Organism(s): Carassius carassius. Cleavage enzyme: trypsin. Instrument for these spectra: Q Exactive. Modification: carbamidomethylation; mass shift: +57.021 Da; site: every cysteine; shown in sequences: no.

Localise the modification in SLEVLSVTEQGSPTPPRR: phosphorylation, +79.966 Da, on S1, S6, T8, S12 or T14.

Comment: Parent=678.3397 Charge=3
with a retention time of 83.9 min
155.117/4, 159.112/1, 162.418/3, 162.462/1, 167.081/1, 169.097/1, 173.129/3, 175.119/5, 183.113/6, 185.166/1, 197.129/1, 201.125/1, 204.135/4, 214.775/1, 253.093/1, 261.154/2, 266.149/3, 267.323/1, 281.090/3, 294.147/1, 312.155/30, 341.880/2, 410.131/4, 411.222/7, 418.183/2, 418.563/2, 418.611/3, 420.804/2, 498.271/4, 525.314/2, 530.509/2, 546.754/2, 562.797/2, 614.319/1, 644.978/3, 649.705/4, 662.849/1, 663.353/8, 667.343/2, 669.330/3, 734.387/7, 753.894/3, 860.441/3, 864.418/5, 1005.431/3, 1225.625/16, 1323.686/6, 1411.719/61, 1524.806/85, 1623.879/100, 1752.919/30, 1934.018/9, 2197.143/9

S1 carries the modification: S[Phospho]LEVLSVTEQGSPTPPRR. A fit to y13 at 1411.719, y14 at 1524.806 and y15 at 1623.879 is obtained with S1 and not with S6. The observation of y13 at 1411.719, y14 at 1524.806 and y15 at 1623.879 is consistent with S1 and inconsistent with T8. Take y13 at 1411.719, y14 at 1524.806 and y15 at 1623.879: this evidence fits S1 and not S12.

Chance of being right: 0.99
Fragment ions: 173.13 internal-LS-CO; 175.12 y1; 183.11 b2-H3PO4; 201.13 internal-LS; 253.09 a2; 281.09 b2; 312.16 b3-H3PO4; 410.13 b3; 411.22 b4-H3PO4; 498.27 y9^2; 562.80 y10^2; 662.85 y12^2; 1225.63 y11; 1411.72 y13; 1524.81 y14; 1623.88 y15; 1752.92 y16